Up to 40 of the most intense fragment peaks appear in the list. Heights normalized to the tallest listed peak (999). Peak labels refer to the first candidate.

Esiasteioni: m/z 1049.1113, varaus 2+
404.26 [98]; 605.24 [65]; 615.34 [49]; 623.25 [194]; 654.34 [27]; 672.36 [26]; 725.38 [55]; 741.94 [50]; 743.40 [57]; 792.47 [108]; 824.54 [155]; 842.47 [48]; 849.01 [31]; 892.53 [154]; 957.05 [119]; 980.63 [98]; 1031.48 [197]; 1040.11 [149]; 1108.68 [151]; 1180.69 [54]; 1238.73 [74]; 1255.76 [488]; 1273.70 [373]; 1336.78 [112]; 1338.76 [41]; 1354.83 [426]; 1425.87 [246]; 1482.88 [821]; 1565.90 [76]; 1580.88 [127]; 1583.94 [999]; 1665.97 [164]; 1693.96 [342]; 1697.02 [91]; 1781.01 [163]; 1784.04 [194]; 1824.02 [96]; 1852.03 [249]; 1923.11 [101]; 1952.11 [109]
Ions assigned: 980.63 -> y9 | 1108.68 -> y10 +Q | 1255.76 -> y11 +F | 1354.83 -> y12 +V | 1425.87 -> y13 +A | 1482.88 -> y14 +G | 741.94 -> y14(2+) | 1583.94 -> y15 +T | 792.47 -> y15(2+) | 1697.02 -> y16 +L | 849.01 -> y16(2+) | 1784.04 -> y17 +S | 892.53 -> y17(2+) | 957.05 -> y18(2+) +E | 615.34 -> b6 | 672.36 -> b7 +G | 743.40 -> b8 +A | 842.47 -> b9 +V | 1273.70 -> b12 +FQR | 1580.88 -> b15 +PPL | 1693.96 -> b16 +I | 1781.01 -> b17 +S | 1852.03 -> b18 +A | 1238.73 -> y11-NH3 | 1565.90 -> y15-H2O | 654.34 -> b7-H2O | 725.38 -> b8-H2O | 1665.97 -> a16 | 1040.11 -> p-H2O(2+)
Ranking:
1. ALESLTGAVFQRPPLISAVK (near certain)
PTMs: none | Chemical formula: C96H161N25O27 | Calculated mass: 2096.1994 Da | Share of listed intensity explained: 83% | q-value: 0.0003 | Observed mass: 2096.208 Da | Residues the ladder does not order: A1-L2, P13-L15, V19-K20

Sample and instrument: In terms of species, the sample is from Arabidopsis thaliana. Protease for the digest: trypsin. Instrument for these spectra: Q Exactive.